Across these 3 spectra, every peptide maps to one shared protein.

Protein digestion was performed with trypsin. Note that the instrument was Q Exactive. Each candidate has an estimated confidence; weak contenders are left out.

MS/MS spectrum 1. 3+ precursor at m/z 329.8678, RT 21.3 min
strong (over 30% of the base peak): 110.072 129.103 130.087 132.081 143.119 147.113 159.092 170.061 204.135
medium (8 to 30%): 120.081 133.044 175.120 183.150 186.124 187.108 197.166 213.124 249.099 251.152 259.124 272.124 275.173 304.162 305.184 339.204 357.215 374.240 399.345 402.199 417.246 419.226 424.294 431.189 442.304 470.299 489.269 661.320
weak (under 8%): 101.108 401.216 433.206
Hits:
#1 KVELVNTGK (99%)
Fragment annotation:
129.103,y1-H2O
204.135,y2
147.113,y1
130.087,y1-NH3
402.199,y4-NH3
305.184,y3
470.299,b4
419.226,y4
442.304,a4
357.215,b3
187.108,y2-NH3
339.204,b3-H2O
186.124,y2-H2O
401.216,y4-H2O
101.108,a1

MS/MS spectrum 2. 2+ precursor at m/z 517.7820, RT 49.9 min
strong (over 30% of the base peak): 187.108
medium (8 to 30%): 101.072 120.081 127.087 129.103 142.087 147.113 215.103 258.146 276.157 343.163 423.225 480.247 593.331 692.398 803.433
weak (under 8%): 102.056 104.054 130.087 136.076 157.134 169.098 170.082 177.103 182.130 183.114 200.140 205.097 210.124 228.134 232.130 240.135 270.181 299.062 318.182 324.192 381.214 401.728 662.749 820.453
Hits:
#1 DVQVLGFEK (99%)
Fragment annotation:
187.108,a2
480.247,y4
120.081,imm. F
593.331,y5
101.072,imm. Q
692.398,y6
258.146,y2-H2O
129.103,y1-H2O
215.103,b2
147.113,y1
803.433,y7-NH3
276.157,y2
343.163,b3
423.225,y3
228.134,int. VQ
177.103,int. GF-CO
200.140,int. VQ-CO
130.087,y1-NH3
205.097,int. GF
401.728,y7-H2O 2+
318.182,int. LGF
270.181,int. VLG
102.056,imm. E
820.453,y7

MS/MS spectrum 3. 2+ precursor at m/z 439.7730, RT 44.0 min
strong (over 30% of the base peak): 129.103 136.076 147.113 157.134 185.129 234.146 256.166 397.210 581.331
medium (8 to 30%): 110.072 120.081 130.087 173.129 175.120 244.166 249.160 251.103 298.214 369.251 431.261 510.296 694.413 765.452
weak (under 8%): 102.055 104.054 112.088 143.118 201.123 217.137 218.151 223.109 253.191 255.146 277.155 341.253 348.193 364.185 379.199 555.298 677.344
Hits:
#1 IAIALYSK (99%)
Fragment annotation:
185.129,b2
157.134,a2
136.076,imm. Y
129.103,y1-H2O
234.146,y2
397.210,y3
256.166,int. AIA
581.331,y5
147.113,y1
510.296,y4
130.087,y1-NH3
298.214,b3
765.452,y7
431.261,parent-NH3 2+
694.413,y6
369.251,b4
249.160,int. LY-CO
251.103,int. YS
348.193,int. ALY
379.199,y3-H2O
277.155,int. LY
223.109,int. YS-CO
364.185,int. LYS

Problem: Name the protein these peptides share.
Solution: Nucleotide sugar dehydrogenase (HMPREF9195_00266, A0AA87NT00, Treponema medium).

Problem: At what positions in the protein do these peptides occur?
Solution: DVQVLGFEK (38-46), KVELVNTGK (50-58), IAIALYSK (196-203).

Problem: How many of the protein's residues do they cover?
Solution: Coverage 6% (26/440 residues).